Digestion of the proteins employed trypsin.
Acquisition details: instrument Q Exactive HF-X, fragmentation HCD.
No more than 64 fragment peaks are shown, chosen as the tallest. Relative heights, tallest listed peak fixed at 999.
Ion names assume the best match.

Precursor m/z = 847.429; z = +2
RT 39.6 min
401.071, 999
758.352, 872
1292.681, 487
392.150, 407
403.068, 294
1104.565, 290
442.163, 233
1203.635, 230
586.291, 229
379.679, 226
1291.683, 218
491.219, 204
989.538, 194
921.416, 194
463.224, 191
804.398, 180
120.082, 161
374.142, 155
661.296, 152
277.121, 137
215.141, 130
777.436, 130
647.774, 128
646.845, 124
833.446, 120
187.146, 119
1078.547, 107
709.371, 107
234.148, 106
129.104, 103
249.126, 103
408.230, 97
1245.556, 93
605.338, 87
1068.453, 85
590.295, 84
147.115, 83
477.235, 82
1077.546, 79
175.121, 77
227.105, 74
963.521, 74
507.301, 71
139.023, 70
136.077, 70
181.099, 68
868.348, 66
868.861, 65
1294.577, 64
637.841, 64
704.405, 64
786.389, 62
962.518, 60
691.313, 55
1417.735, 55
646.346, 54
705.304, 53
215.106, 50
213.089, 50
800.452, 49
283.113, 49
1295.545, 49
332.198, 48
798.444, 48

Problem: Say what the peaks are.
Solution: 392.15 = b3 | 1104.57 = y10 | 1203.64 = y11 | 491.22 = b4 | 989.54 = y9 | 463.22 = a4 | 120.08 = imm F | 374.14 = b3-H2O | 277.12 = b2 | 833.45 = y7 | 709.37 = y13++ | 234.15 = y2 | 129.10 = y1-H2O | 249.13 = a2 | 605.34 = y5 | 590.30 = b5 | 147.12 = y1 | 477.24 = y4 | 704.41 = y6 | 1417.74 = y13

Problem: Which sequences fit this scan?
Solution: FEDVVDGVEVKNESK
ID confidence: near certain, 99%

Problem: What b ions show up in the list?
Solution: b2, b3, b4 and b5.

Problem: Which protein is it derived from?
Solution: Phosphoglycerate kinase (pgk, A0AB35G0F9, Leuconostoc gelidum), residues 120 to 134; the same sequence is also encoded elsewhere (other genes: 1).